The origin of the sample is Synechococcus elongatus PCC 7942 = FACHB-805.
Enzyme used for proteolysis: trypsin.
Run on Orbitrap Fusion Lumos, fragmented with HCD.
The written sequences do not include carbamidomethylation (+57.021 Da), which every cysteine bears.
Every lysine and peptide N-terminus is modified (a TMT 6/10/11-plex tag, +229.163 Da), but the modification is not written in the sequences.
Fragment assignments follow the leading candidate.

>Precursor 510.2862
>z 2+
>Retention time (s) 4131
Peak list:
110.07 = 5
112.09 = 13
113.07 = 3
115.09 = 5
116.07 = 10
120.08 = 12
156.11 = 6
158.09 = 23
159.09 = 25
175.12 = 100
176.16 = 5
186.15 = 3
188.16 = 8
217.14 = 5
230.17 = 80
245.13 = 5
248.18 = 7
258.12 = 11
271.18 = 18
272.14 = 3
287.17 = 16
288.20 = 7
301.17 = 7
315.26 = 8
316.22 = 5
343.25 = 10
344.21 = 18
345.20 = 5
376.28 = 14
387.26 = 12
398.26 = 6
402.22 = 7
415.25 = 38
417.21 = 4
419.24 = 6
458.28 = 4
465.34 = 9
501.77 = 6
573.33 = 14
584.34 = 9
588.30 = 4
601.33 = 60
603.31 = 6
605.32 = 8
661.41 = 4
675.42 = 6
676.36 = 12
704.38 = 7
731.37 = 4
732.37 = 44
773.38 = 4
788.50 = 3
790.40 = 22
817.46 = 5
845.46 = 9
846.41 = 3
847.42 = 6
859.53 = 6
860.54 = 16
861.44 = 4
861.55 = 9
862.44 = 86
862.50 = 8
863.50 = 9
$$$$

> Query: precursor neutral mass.
1018.558 Da, from (m/z − 1.00728) × 2.

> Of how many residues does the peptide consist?
7 residues.

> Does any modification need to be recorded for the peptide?
No reportable modification.

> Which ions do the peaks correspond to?
175.12 [y1 +R], 288.20 [y2 +I], 419.24 [y3 +M], 605.32 [y4 +W], 676.36 [y5 +A], 344.21 [b2 +GG], 415.25 [b3 +A], 601.33 [b4 +W], 732.37 [b5 +M], 158.09 [y1-NH3], 271.18 [y2-NH3], 402.22 [y3-NH3], 588.30 [y4-NH3], 316.22 [a2], 387.26 [a3], 573.33 [a4], 704.38 [a5], 501.77 [parent-NH3++], 217.14 [int(MI-CO)], 245.13 [int(MI)], 258.12 [int(AW)], 112.09 [immonium R-NH3], 159.09 [immonium W], 230.17 [intact tag]

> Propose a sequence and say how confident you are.
GGAWMIR [0.99]

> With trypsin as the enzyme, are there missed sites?
None were missed.

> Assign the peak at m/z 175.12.
At m/z 175.12: y1, corresponding to the last residue (R), charge 1+.

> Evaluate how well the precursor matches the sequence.
Expected m/z 510.2865; deviation -0.7 ppm.